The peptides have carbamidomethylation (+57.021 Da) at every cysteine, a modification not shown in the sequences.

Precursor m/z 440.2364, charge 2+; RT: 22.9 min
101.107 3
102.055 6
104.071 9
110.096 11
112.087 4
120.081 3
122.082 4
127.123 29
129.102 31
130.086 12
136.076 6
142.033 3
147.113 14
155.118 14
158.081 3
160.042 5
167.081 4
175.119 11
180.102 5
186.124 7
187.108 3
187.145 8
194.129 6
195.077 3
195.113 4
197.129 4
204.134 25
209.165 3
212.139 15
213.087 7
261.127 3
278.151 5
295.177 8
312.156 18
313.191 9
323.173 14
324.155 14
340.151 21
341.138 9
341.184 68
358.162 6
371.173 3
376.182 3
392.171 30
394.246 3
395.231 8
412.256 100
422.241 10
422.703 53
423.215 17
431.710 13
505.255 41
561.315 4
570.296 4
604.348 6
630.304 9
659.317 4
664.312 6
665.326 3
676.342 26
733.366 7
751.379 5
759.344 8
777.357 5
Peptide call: RLAYGDGK (possible); alternatively RIAYGDGK (unlikely)
Observed mass: 878.458 Da
Peak identities, assuming the first: 101.107 = immonium K, 112.087 = immonium R-NH3, 129.102 = y1-H2O, 130.086 = y1-NH3, 136.076 = immonium Y, 147.113 = y1, 186.124 = y2-H2O, 187.108 = y2-NH3, 204.134 = y2, 376.182 = y4, 561.315 = b5, 659.317 = b6-NH3, 676.342 = b6, 733.366 = b7

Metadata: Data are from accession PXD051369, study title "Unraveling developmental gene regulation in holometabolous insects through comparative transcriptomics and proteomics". The material is from Bombyx mori. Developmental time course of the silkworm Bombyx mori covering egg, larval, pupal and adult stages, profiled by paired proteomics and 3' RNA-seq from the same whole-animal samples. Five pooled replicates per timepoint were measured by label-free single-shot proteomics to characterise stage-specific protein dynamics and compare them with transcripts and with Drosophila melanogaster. Conditions of this sample: material: whole animal; time: egg, freshly laid (white); stage: egg. The peptides result from digestion with trypsin. Fragmentation: HCD; instrument: Orbitrap Exploris 480.